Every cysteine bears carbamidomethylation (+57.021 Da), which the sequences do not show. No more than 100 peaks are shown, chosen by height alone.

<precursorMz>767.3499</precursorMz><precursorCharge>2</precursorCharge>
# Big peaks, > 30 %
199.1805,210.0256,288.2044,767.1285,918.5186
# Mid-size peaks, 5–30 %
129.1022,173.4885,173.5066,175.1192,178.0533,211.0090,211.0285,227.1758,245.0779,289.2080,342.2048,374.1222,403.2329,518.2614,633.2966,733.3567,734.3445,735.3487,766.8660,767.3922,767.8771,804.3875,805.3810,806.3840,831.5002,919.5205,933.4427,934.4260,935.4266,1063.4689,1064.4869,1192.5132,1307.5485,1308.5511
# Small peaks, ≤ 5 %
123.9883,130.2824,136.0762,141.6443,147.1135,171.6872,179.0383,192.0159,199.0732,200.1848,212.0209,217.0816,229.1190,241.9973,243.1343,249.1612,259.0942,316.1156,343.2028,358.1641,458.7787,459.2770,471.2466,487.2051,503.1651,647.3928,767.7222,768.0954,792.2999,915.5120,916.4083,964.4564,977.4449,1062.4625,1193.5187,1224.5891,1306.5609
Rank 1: LLDEEEATDN(deam)DLR (99%)
Elemental formula: C62H100N16O29
Calculated mass: 1532.6842 Da
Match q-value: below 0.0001
From protein: Programmed cell death 6-interacting protein (Pdcd6ip, Q9WU78)
Neutral mass: 1532.685 Da
Order not shown by the fragments: none
Labelled peaks:
y1: 175.1192
a2: 199.1805
a2 M+1: 200.1848
b2: 227.1758
y2: 288.2044
y2 M+1: 289.2080
b3: 342.2048
int LDE: 358.1641
int DEE: 374.1222
y3: 403.2329
b4: 471.2466
int LDEE: 487.2051
int DEEE: 503.1651
y4: 518.2614
y5: 633.2966
y6: 734.3445
y6 M+1: 735.3487
y7: 805.3810
y7 M+1: 806.3840
y8-H2O: 916.4083
y8: 934.4260
y8 M+1: 935.4266
y9: 1063.4689
y10: 1192.5132
y10 M+1: 1193.5187
y11: 1307.5485
y11 M+1: 1308.5511

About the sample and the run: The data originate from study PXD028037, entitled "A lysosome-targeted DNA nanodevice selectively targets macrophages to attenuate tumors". The sample derives from Mus musculus. The proteins had been digested by trypsin. The measurements used Orbitrap Fusion Lumos as the mass spectrometer and HCD for fragmentation.